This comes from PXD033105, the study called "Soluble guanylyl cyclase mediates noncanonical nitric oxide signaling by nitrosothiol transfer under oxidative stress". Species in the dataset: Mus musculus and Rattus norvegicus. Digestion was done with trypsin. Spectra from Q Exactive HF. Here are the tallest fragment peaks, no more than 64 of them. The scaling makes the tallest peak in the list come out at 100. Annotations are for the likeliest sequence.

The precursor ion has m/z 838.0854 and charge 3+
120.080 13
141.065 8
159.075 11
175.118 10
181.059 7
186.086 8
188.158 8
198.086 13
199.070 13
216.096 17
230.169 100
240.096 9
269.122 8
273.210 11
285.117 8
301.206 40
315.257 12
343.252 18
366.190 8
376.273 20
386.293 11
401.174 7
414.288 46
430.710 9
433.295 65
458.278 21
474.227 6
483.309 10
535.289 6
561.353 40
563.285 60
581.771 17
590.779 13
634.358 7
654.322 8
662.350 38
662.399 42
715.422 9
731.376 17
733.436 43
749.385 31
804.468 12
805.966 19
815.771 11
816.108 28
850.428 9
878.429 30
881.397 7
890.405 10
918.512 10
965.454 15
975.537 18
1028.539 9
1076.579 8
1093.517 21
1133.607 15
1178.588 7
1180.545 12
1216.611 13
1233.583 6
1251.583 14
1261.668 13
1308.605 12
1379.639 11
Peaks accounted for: 376.273 y1 +K[TMT6plex], 433.295 y2 +G, 561.353 y3 +Q, 662.399 y4 +T, 733.436 y5 +A, 804.468 y6 +A, 918.512 y7 +N, 975.537 y8 +G, 1076.579 y9 +T, 1133.607 y10 +G, 1261.668 y12 +GA, 301.206 b1 +[TMT6plex]-A, 414.288 b2 +L, 563.285 b3 +C[Methylthio], 662.350 b4 +V, 749.385 b5 +S, 878.429 b6 +E, 965.454 b7 +S, 1093.517 b8 +Q, 1180.545 b9 +S, 1251.583 b10 +A, 1308.605 b11 +G, 1379.639 b12 +A, 715.422 y5-H2O, 731.376 b5-H2O, 1233.583 b10-H2O, 273.210 a1, 386.293 a2, 535.289 a3, 634.358 a4, 850.428 a6, 141.065 internal-SA-H2O, 159.075 internal-SA, 186.086 internal-NA, 198.086 internal-SQ-H2O, 216.096 internal-SQ, 230.169 whole tag
Likeliest peptide: [TMT6plex]-ALC[Methylthio]VSESQSAGAGTGNAATQGK[TMT6plex] (prob. 99%)
Modified residues: a TMT 6/10/11-plex tag on the N-terminus, methylthio (MMTS) blocking on C3 and a TMT 6/10/11-plex tag on K22; Calculated monoisotopic mass: 2511.2463 Da; Mass error: -4.8 ppm; Matched intensity: 73%; Cleavages seen: 21 of 21; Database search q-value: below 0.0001; Observed mass: 2511.234 Da; Residues whose order the peaks leave open: none